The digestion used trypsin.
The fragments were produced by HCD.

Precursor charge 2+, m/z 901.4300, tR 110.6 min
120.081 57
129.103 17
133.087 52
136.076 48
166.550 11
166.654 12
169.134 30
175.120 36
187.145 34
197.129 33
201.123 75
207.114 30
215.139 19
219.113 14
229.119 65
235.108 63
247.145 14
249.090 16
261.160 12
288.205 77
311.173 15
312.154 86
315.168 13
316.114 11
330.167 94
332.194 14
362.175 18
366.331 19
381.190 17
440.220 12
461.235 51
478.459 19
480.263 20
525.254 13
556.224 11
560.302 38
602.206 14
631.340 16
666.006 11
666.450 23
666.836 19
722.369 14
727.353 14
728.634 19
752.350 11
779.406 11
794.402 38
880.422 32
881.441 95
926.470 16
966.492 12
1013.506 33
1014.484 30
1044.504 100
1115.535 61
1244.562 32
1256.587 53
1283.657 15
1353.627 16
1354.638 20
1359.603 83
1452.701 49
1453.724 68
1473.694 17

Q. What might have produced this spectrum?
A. DLTLDQ(deam)AYSYAVENAK (99%)

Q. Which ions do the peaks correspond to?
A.
129.103  y1-H2O
136.076  imm(Y)
187.145  internal LT-CO
197.129  internal LT-H2O
201.123  a2
207.114  internal AY-CO
215.139  internal LT
229.119  b2
235.108  internal AY
312.154  b3-H2O
315.168  y3-NH3
316.114  internal DQ(deam)A
330.167  b3
332.194  y3
461.235  y4
560.302  y5
631.340  y6
794.402  y7
881.441  y8
1044.504  y9
1115.535  y10
1244.562  y11
1359.603  y12

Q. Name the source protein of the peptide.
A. Tryptophan--tRNA ligase, cytoplasmic (WARS1, P23381), residues 205 to 220.